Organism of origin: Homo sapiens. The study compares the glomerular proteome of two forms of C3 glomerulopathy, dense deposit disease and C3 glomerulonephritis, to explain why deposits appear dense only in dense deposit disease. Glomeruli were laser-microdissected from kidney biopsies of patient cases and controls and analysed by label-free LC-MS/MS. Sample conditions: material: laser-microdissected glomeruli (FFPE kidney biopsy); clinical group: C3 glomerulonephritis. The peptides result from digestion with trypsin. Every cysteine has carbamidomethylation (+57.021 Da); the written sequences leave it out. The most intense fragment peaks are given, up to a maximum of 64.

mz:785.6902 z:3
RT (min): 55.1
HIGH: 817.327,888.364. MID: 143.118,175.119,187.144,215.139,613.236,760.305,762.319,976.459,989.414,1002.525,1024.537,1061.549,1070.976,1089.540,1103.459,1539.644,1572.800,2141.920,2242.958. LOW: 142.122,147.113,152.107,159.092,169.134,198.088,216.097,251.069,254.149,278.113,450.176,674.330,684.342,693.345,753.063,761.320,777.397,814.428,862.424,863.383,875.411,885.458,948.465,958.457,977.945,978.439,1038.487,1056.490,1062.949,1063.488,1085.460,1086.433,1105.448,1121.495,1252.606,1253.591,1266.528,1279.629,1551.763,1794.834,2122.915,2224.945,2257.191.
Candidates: {"LTGECLK[+14.0157]CIYNTAGFYCDR": "90%"}
Formula: C101H155N27O32S3 | Theoretical neutral mass: 2354.0494 Da | Precursor mass error: -0.2 ppm | Bonds covered: 16 of 18 | Protein match: Laminin subunit gamma-1 (LAMC1, P11047) | Position in protein: 845-863 | Observed mass: 2354.049 Da
Marked peaks: y6 = 817.327, y7 = 888.364, y9 = 1103.459, y8 = 989.414, b8 = 976.459, a2 = 187.144, b9 = 1089.540, y1 = 175.119, y4 = 613.236, a9 = 1061.549, b2 = 215.139, y5 = 760.305, y17^2 = 1070.976, y12 = 1539.644, y10 = 1266.528, y15^2 iso1 = 978.439, y17-18 = 2122.915, y18-17 = 2224.945, y18^2 = 1121.495, y3 = 450.176, a8 = 948.465, y15^2 = 977.945, b6 = 674.330, b10 = 1252.606, y9-17 = 1086.433, b8-18 = 958.457, y14 = 1794.834, int(NT) = 216.097, b3-18 = 254.149, int(YN) = 278.113, y9-18 = 1085.460, y12-18^2 = 761.320, int(NT-18) = 198.088